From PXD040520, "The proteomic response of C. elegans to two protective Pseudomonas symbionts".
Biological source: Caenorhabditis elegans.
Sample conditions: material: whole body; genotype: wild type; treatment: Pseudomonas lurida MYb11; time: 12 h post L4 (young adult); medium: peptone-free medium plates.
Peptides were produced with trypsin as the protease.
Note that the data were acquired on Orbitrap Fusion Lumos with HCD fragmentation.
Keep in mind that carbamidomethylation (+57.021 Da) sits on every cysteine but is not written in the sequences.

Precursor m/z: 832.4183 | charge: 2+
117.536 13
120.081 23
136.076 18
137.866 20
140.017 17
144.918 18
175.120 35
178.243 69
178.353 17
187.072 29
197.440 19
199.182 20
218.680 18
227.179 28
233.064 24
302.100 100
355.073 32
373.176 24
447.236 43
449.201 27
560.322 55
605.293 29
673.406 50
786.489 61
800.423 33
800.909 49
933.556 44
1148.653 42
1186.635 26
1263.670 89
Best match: ADDVDSQFLLLNSAR (confidence 0.99)
Elemental formula: C71H114N20O26; Calculated mass: 1662.8213 Da; Explained intensity: 58%; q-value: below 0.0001
Fragment annotation: 175.120 y1 | 447.236 y4 | 560.322 y5 | 673.406 y6 | 786.489 y7 | 933.556 y8 | 1148.653 y10 | 1263.670 y11 | 187.072 b2 | 302.100 b3 | 199.182 internal LL-CO | 227.179 internal LL | 120.081 imm(F)